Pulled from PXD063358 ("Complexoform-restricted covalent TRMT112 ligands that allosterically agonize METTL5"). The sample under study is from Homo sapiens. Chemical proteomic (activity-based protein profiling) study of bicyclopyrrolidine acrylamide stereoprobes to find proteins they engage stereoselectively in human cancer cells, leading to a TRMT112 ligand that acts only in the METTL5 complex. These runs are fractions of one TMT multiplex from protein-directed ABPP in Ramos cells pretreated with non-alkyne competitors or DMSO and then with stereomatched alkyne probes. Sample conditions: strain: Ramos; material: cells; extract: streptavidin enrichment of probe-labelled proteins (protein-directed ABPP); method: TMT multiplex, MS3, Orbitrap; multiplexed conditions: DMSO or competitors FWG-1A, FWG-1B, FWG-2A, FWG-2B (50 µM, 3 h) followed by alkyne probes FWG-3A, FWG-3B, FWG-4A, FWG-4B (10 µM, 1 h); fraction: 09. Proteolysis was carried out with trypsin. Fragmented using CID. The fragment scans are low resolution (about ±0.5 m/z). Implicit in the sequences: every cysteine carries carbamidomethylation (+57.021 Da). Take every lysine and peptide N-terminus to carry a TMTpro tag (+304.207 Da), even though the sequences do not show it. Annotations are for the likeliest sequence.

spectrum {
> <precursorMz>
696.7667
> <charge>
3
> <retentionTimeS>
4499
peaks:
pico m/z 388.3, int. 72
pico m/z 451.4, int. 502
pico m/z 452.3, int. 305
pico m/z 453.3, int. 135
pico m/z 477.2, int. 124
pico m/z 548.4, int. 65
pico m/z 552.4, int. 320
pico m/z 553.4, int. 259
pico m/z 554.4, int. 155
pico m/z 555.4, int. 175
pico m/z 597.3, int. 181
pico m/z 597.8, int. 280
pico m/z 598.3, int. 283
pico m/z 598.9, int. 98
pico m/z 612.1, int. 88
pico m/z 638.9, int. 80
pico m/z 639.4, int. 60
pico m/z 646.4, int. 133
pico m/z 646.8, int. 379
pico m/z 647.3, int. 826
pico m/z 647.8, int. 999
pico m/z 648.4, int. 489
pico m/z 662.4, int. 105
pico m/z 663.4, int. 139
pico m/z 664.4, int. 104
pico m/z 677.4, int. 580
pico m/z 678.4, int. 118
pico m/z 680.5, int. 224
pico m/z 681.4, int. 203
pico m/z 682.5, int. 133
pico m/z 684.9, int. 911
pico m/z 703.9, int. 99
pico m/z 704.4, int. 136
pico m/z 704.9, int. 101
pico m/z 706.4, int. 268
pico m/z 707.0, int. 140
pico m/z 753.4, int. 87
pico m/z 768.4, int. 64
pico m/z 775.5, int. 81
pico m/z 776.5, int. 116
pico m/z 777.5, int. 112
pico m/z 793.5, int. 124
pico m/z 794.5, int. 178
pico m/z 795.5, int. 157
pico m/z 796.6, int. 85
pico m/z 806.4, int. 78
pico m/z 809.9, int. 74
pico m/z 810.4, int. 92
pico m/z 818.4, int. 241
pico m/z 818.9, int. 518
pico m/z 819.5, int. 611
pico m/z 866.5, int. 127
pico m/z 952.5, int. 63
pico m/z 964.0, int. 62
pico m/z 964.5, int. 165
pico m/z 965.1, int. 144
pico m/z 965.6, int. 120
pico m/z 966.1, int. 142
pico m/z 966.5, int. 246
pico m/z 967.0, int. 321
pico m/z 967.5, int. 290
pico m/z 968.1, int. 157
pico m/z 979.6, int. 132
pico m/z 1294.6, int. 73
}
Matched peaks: 451.4 y1 | 477.2 b2 | 555.4 y4^2+ | 612.1 y5^2+ | 677.4 y3 | 678.4 y3 isotope | 706.4 b7^2+ | 753.4 b4 | 806.4 y8^2+ | 819.5 b9^2+ | 866.5 b5 | 979.6 b6
Plausible peptides:
* GDYLLLKPEK, moderate
* TEMEIAKLLK, very weak
The fragments do not clearly separate these candidates.